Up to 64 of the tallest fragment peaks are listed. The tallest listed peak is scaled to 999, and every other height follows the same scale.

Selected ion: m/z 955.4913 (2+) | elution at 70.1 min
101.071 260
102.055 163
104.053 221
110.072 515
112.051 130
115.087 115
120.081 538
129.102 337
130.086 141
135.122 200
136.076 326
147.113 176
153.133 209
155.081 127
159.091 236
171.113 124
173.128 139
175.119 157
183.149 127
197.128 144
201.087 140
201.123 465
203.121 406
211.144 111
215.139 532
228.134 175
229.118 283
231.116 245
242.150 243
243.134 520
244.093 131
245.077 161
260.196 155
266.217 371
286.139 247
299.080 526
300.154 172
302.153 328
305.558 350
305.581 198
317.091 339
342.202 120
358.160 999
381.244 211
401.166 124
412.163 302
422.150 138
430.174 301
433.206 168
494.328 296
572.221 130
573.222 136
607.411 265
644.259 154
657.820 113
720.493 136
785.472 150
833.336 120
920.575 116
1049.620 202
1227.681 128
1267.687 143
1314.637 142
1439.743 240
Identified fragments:
* 102.055 = immonium E
* 104.053 = immonium M
* 135.122 = y(1)-H2O+
* 153.133 = y(1)+
* 215.139 = a(2)+
* 243.134 = b(2)+
* 266.217 = y(2)+
* 286.139 = DLG internal
* 342.202 = ILD internal
* 358.160 = b(3)+
* 381.244 = y(3)+
* 401.166 = DLGD internal
* 494.328 = y(4)+
* 607.411 = y(5)+
* 720.493 = y(6)+
* 920.575 = y(8)+
* 1049.620 = y(9)+
* 1267.687 = y(11)+
* 1439.743 = y(13)+
Best candidate: IEDLGDSMEEALILDIK(+6.02)
Conf.: 99%
Modified residues: a heavy SILAC label on K17 | Precursor error: -0.9 ppm | Matched intensity: 35% | Bond coverage: 12 of 16 | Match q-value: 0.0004 | Protein match: Spectrin alpha chain, erythrocytic 1 (Spta1, P08032) | Position in protein: 2212-2228 | Taxon: Mus musculus | Measured neutral mass: 1908.968 Da | Residues whose order the peaks leave open: I1-E2, G5-D6, S7-M8, E10-A11

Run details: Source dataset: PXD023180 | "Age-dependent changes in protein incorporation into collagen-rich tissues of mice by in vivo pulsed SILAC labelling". Organism: Mus musculus. Conditions of this sample: treatment: pulsed SILAC heavy lysine diet. Digestion: trypsin. Frag. method: HCD.